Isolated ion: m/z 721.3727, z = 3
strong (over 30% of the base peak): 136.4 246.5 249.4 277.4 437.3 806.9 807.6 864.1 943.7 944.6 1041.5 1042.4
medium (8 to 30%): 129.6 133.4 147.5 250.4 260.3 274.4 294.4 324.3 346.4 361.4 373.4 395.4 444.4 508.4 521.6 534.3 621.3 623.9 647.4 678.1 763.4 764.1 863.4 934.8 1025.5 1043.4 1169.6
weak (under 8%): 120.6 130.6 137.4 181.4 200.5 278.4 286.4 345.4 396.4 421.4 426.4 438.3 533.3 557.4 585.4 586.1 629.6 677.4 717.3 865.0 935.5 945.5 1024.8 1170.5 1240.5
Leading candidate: LYC(cam)LSGDLAKPC(cam)YIITFK (0.99)
PTMs: carbamidomethylation on C3 and carbamidomethylation on C12
Elemental formula: C100H156N22O27S2
Monoisotopic mass: 2161.0952 Da
Precursor mass error: +0.5 ppm
Cleavages seen: 10 of 17
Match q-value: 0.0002
Precursor neutral mass: 2161.096 Da
Stretches of unproven order: L1-Y2, S5-L8, P11-I14
Fragment matches: 136.4 -> imm(Y), 147.5 -> y1, 249.4 -> a2, 277.4 -> b2, 294.4 -> y2, 395.4 -> y3, 396.4 -> y3 isotope, 437.3 -> b3, 438.3 -> b3 isotope, 508.4 -> y4, 521.6 -> y8(2+), 585.4 -> y9(2+), 621.3 -> y10(2+), 629.6 -> y16(3+), 806.9 -> y14(2+), 863.4 -> y15(2+), 934.8 -> y16-H2O(2+) or b16(2+), 943.7 -> y16(2+), 1041.5 -> y8, 1042.4 -> y8 isotope, 1169.6 -> y9, 1170.5 -> y9 isotope

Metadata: Organisms in this study: Drosophila melanogaster and Homo sapiens. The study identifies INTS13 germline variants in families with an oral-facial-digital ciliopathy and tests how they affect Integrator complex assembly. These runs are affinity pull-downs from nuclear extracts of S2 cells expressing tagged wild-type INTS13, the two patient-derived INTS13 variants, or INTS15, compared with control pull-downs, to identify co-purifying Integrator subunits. Digestion of the proteins employed trypsin. Instrument for these spectra: Orbitrap Fusion. The fragment scans are low resolution (about ±0.5 m/z).